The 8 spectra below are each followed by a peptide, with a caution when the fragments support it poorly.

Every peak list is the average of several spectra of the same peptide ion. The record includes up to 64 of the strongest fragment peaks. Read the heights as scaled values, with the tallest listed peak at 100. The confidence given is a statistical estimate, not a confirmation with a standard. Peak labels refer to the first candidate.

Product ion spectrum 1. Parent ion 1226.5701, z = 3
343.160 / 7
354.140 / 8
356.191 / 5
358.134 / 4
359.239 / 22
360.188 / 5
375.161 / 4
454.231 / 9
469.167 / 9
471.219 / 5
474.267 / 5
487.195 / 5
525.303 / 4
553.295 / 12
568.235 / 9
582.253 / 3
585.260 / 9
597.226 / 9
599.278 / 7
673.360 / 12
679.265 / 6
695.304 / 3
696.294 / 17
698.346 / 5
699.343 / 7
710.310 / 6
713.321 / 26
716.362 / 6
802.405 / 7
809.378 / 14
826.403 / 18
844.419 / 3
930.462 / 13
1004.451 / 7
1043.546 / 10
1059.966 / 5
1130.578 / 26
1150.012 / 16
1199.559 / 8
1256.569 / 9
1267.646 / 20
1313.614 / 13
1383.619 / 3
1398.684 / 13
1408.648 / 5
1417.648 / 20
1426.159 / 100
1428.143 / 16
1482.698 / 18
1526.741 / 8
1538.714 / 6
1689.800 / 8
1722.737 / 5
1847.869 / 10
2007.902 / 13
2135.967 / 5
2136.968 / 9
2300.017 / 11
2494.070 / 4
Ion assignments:
359.239,y3 +IAR
474.267,y4 +D
673.360,y6 +AQ
802.405,y7 +E
930.462,y8 +Q
1043.546,y9 +L
1130.578,y10 +S
1267.646,y11 +H
1398.684,y12 +M
1526.741,y13 +Q
1689.800,y14 +Y
1847.869,y16 +GT
2007.902,y17 +C(+57.02)
1004.451,y17++
2135.967,y18 +Q
1150.012,y19++ +Y
1199.559,y20++ +V
1313.614,y22++ +LN(+0.98)
343.160,b3 +VQD
471.219,b4 +Q
585.260,b5 +N
713.321,b6 +Q
826.403,b7 +I
1059.966,y18-NH3++
1417.648,y24-H2O++
568.235,b5-NH3
695.304,b6-H2O
696.294,b6-NH3
809.378,b7-NH3
356.191,int. NQI
358.134,int. DQN
2136.968,y18 isotope
Best hit: VQDQNQIPELN(+0.98)VYQC(+57.02)GTYQMHSLQEAQDIAR
Confidence: almost certain
Chemical formula: C155H241N45O55S2; Share of listed intensity explained: 56%; Bond coverage: 22 of 30; Source protein: S-ribosylhomocysteine lyase (luxS, P45578)

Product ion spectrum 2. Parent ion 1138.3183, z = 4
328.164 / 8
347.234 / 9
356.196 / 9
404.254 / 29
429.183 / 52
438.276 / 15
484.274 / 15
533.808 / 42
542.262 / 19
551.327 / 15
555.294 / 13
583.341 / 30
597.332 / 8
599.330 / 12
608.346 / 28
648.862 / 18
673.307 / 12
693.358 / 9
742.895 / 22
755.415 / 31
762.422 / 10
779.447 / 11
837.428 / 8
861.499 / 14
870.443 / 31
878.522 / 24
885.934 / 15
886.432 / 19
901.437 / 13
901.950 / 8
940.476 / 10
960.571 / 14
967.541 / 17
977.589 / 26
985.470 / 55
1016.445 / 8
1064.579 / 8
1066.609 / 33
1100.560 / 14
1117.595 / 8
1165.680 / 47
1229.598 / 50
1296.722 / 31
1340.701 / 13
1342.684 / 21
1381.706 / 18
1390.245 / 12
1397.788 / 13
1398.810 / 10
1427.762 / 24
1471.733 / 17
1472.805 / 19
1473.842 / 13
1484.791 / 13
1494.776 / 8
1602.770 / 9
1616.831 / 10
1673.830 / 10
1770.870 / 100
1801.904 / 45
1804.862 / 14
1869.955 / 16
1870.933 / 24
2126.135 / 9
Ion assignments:
347.234,y3 +LSK
404.254,y4 +G
551.327,y5 +F
608.346,y6 +G
755.415,y7 +F
870.443,y8 +D
985.470,y9 +D
1229.598,y11 +ML
1342.684,y12 +I
1471.733,y13 +E
1602.770,y14 +M
1770.870,y16 +PA
885.934,y16++
967.541,b9
484.274,b9++
1066.609,b10 +V
533.808,b10++
1165.680,b11 +V
583.341,b11++
1296.722,b12 +M
648.862,b12++
1427.762,b13 +M
1484.791,b14 +G
742.895,b14++
1801.904,b17 +MGE
1381.706,b26-H2O++
429.183,int. PAME
542.262,int. PAMEI
673.307,int. PAMEIM
886.432,y16++ isotope
Best hit: VTGQRPITNVVMMGMGEPLLN(+0.98)LN(+0.98)NVVPAMEIMLDDFGFGLSK
Confidence: about even
Also possible: VTGQRPITNVVMMGMGEPLLN(+0.98)LNN(+0.98)VVPAMEIMLDDFGFGLSK [less likely]; VTGQRPITNVVMMGMGEPLLNLN(+0.98)N(+0.98)VVPAMEIMLDDFGFGLSK [less likely]
Source protein: Dual-specificity RNA methyltransferase RlmN (rlmN, P36979)

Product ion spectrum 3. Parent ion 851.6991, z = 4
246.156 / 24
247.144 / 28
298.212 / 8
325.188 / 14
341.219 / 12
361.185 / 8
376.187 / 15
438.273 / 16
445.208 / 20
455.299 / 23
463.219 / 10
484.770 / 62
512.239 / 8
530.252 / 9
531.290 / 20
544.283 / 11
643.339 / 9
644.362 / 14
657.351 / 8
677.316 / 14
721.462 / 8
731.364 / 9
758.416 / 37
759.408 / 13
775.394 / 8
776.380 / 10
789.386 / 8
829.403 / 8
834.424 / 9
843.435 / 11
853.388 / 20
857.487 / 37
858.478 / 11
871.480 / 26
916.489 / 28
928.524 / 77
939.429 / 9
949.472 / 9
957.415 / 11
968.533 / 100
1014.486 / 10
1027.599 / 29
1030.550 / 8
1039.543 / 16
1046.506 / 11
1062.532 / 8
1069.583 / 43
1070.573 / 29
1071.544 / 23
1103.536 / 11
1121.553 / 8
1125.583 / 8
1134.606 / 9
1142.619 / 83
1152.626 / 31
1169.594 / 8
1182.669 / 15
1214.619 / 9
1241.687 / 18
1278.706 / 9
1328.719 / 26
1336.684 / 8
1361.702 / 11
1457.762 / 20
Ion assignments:
871.480,y7
968.533,y8 +P
484.770,y8++
1069.583,y9 +T
1182.669,y10 +I
657.351,b7
1039.543,b11
1152.626,b12 +L
1457.762,y28-H2O++
1134.606,b12-H2O
1046.506,b22-NH3++
298.212,int. ALI
325.188,int. NPL
1070.573,y9 isotope
Best hit: VLDGSGKPLDGLPSPDTTETGALITPPFNPLQR
Confidence: highly likely
Chemical formula: C151H243N39O50; Share of listed intensity explained: 32%; Bond coverage: 7 of 32; Source protein: Flagellum-specific ATP synthase (fliI, P52612)

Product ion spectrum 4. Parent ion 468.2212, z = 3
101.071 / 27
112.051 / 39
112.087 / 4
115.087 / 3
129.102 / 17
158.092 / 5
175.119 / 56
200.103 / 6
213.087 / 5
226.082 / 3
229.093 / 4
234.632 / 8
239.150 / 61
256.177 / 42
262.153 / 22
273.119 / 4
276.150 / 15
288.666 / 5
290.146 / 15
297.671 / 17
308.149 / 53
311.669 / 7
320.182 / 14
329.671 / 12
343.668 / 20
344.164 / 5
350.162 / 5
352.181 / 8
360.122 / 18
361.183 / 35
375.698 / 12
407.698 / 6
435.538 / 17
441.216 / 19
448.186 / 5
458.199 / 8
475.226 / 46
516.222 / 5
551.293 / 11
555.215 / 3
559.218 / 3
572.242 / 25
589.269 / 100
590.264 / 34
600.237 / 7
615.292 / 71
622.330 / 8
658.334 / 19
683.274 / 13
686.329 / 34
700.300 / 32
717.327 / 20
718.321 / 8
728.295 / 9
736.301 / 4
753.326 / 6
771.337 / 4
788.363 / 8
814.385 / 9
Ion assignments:
175.119,y1 +R
290.146,y2 +D
361.183,y3 +A
475.226,y4 +N
589.269,y5 +N
717.327,y6 +Q
788.363,y7 +A
256.177,b2 +VR
234.632,b4++ +PD
615.292,b5 +M(+15.99)
308.149,b5++
686.329,b6 +A
343.668,b6++
814.385,b7 +Q
407.698,b7++
158.092,y1-NH3
273.119,y2-NH3
458.199,y4-NH3
572.242,y5-NH3
700.300,y6-NH3
350.162,y6-H2O++
771.337,y7-NH3
239.150,b2-NH3
551.293,b5-CH4SO
622.330,b6-CH4SO
658.334,a6
200.103,int. AQ
213.087,int. PD
229.093,int. NN
360.122,int. PDM(+15.99)
516.222,int. RPDM(+15.99)
559.218,int. PDM(+15.99)AQ
101.071,imm. Q
112.087,imm. R-NH3
344.164,b6++ isotope
590.264,y5 isotope
718.321,y6 isotope
Best hit: VRPDM(+15.99)AQNNADR
Confidence: almost certain
Chemical formula: C54H91N21O21S; Share of listed intensity explained: 76%; Bond coverage: 9 of 11; Source protein: Antigen 43 (flu, P39180)

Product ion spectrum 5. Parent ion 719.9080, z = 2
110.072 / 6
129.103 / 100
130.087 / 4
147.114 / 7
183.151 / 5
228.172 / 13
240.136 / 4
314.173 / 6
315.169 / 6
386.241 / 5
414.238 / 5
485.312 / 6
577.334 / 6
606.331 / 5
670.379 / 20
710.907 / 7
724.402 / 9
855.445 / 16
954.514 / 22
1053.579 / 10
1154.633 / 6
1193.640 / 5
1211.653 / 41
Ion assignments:
147.114,y1 +K
577.334,y6
724.402,y7 +F
855.445,y8 +M
954.514,y9 +V
1053.579,y10 +V
1154.633,y11 +T
1211.653,y12 +G
606.331,y12++
670.379,y13++ +K
228.172,b2 +VK
386.241,b4 +GT
485.312,b5 +V
129.103,y1-H2O
130.087,y1-NH3
1193.640,y12-H2O
710.907,parent-H2O++
Best hit: VKGTVVMFSASGKK
Confidence: almost certain
Chemical formula: C64H111N17O18S; Share of listed intensity explained: 90%; Bond coverage: 9 of 13

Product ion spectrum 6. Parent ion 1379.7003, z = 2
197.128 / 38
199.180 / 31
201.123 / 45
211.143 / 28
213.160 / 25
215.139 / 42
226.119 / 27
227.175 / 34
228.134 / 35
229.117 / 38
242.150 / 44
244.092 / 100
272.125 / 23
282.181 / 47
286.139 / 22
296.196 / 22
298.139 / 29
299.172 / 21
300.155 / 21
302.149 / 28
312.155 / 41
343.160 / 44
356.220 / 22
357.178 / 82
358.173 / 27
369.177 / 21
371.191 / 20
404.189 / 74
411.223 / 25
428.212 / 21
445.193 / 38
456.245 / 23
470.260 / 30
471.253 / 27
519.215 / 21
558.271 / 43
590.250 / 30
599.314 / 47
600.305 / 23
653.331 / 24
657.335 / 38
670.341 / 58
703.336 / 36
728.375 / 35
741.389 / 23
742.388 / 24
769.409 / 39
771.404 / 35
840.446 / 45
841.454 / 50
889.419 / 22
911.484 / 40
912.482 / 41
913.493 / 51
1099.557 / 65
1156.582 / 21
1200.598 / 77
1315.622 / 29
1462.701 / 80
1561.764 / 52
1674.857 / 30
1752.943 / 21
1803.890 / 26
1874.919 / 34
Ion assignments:
404.189,y3 +NDR
519.215,y4 +D
590.250,y5 +A
703.336,y6 +L
889.419,y7 +W
1099.557,y9 +PL
1200.598,y10 +T
1315.622,y11 +D
1462.701,y12 +F
1561.764,y13 +V
1674.857,y14 +L
1803.890,y15 +E
1874.919,y16 +A
657.335,b6
771.404,b7 +N
282.181,b3-H2O
299.172,int. NLA
300.155,int. LAD
343.160,int. DNL
356.220,int. LLE
428.212,int. NLAE
Best hit: VSLLEDNLAELVFDTPLWLADNDR
Confidence: almost certain
Chemical formula: C124H192N30O41; Share of listed intensity explained: 35%; Bond coverage: 15 of 23; Source protein: Selenocysteine-specific elongation factor (selB, P14081)

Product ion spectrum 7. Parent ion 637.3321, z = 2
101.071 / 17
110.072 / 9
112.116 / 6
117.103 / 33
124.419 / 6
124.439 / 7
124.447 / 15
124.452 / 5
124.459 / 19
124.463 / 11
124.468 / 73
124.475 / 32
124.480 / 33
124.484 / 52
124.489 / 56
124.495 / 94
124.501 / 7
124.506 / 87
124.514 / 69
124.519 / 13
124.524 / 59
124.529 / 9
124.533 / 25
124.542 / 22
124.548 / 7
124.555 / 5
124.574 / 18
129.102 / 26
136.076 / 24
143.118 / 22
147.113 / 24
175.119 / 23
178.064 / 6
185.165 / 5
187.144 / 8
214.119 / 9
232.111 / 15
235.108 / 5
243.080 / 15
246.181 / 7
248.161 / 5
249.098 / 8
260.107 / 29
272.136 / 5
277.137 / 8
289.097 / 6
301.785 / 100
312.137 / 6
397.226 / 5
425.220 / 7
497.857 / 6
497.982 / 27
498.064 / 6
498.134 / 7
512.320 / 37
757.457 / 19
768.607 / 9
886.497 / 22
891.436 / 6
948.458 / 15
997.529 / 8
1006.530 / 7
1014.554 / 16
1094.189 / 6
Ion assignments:
147.113,y1 +K
246.181,y2 +V
757.457,y7
886.497,y8 +E
1014.554,y9 +Q
260.107,b2 +VC(+57.02)
129.102,y1-H2O
997.529,y9-NH3
232.111,a2
101.071,imm. Q
Best hit: VC(+57.02)QEGLNNIVK
Confidence: highly likely
Chemical formula: C53H92N16O18S; Share of listed intensity explained: 14%; Bond coverage: 5 of 10; Source protein: Signal transduction histidine-protein kinase/phosphatase UhpB (uhpB, P09835)

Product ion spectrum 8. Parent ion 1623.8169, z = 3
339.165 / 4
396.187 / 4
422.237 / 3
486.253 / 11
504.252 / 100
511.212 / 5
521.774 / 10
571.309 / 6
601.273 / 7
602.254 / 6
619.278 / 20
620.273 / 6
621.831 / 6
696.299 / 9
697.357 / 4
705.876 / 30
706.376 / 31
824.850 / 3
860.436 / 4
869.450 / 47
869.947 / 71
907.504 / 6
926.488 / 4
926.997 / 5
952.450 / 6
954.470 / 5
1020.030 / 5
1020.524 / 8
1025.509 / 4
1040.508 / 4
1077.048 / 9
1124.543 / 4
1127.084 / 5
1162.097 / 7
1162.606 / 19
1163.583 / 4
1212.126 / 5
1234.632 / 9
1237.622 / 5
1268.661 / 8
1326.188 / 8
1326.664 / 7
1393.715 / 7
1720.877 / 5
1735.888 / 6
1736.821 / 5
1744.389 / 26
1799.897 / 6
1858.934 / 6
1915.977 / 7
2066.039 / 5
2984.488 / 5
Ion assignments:
504.252,y5
619.278,y6 +N(+0.98)
486.253,y9++ +PVR
521.774,y10++ +A
571.309,y11++ +V
621.831,y12++ +T
705.876,y14++ +PA
869.450,y17++ +PTE
1020.030,y20++ +STL
1127.084,y22++ +VN(+0.98)
1162.606,y23++ +A
1212.126,y24++ +V
1326.188,y26++ +NN
1744.389,y33++
1858.934,y35++ +TQ
1040.508,b10
601.273,y6-H2O
602.254,y6-NH3
954.470,y9-NH3
1025.509,y10-NH3
1393.715,y14-NH3
697.357,y14-NH3++
1720.877,y17-NH3
860.436,y17-H2O++
1735.888,y33-NH3++
1799.897,y34-NH3++
952.450,b9-NH3
1237.622,b12-NH3
620.273,y6 isotope
706.376,y14++ isotope
869.947,y17++ isotope
1020.524,y20++ isotope
Best hit: VEVQGDLNNALTQPQNQQQLNNVAVN(+0.98)STLPTEPATVAPVRN(+0.98)GNASR
Confidence: about even
Also possible: VEVQGDLNNALTQPQNQQQLN(+0.98)NVAVNSTLPTEPATVAPVRN(+0.98)GNASR [less likely]; VEVQGDLNNALTQPQNQQQLNNVAVN(+0.98)STLPTEPATVAPVRNGN(+0.98)ASR [less likely]

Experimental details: The sample derives from Escherichia coli. Fragmentation method: HCD.